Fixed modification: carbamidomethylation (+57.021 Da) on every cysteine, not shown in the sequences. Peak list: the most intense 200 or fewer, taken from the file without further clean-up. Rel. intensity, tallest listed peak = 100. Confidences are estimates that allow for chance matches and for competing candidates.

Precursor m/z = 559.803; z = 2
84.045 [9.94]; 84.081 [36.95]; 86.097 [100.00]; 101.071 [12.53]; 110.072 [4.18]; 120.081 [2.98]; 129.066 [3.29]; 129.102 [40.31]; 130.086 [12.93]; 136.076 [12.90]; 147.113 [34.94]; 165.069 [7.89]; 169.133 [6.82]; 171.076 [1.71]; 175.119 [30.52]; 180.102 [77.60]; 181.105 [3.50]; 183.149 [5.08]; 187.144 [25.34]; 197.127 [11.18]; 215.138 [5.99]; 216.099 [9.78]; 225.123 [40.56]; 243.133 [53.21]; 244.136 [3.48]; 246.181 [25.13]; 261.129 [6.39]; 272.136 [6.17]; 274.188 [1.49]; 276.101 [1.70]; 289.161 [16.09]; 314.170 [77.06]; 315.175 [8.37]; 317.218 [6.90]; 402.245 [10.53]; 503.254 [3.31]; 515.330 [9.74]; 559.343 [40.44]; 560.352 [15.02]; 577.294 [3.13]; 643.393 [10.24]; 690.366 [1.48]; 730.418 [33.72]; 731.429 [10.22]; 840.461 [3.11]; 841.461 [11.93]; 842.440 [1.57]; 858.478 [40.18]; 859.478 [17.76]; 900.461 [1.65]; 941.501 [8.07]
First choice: IM(ox)QSQLINR - 0.99
Calculated mass: 1117.5914 Da
Matched intensity: 36%
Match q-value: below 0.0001
Measured neutral mass: 1117.591 Da
Peak identities:
- imm Q-17, 84.045
- imm L/I, 86.097
- imm Q, 101.071
- y1, 175.119
- b2-64, 197.127
- b2, 261.129
- y2-17, 272.136
- y2, 289.161
- y3, 402.245
- y8^2, 503.254
- y4, 515.330
- y5, 643.393
- y6, 730.418
- y7-18, 840.461
- y7-17, 841.461
- y7, 858.478
- y7 iso1, 859.478

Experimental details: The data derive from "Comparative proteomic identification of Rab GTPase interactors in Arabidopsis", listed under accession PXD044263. The sample originates from Arabidopsis thaliana. Experimental condition: strain: Col-0; material: roots; treatment: naphthyl acetic acid; dose: 5 µM; time: 3 days after treatment (17 days growth); medium: 0.3x Murashige and Skoog, 1% sucrose, liquid; extract: anti-GFP co-immunoprecipitation of crosslinked microsomes. Protease used: trypsin. Spectra from Q Exactive.